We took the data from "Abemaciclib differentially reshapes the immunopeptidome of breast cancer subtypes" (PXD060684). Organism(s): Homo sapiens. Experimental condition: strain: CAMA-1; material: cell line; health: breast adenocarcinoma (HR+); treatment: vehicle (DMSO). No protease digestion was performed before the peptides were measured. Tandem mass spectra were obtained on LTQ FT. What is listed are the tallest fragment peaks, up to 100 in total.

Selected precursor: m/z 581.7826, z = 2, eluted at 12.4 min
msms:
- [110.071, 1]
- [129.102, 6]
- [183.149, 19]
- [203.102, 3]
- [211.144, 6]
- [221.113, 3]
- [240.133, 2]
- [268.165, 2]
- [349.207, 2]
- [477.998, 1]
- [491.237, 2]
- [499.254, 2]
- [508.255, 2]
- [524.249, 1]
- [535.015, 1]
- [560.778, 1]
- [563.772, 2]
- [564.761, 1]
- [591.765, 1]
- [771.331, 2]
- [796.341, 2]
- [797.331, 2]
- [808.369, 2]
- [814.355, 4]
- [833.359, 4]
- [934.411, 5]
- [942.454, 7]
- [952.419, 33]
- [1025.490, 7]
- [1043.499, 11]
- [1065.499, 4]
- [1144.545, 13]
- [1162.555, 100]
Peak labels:
221.113 → y(2)
349.207 → y(3)
808.369 → y(7)
952.419 → y(9)
1065.499 → y(10)
211.144 → b(2)
268.165 → b(3)
814.355 → b(8)
942.454 → b(9)
1043.499 → b(10)
203.102 → y(2)-H2O
934.411 → y(9)-H2O
524.249 → y(10)-H2O^2
796.341 → b(8)-H2O
797.331 → b(8)-NH3
1025.490 → b(10)-H2O
183.149 → a(2)
1162.555 → p
Plausible peptides:
#1 PIGSENSEKTT (confidence 0.99)
PTMs: none | Chemical formula: C47H79N13O21 | Mass error: -0.6 ppm | Intensity explained: 84% | Bond coverage: 7 of 10 | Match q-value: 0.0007 | Protein: Alpha-S1-casein (CSN1S1, P02662) | Location: 200-210 | Taxon: Bos taurus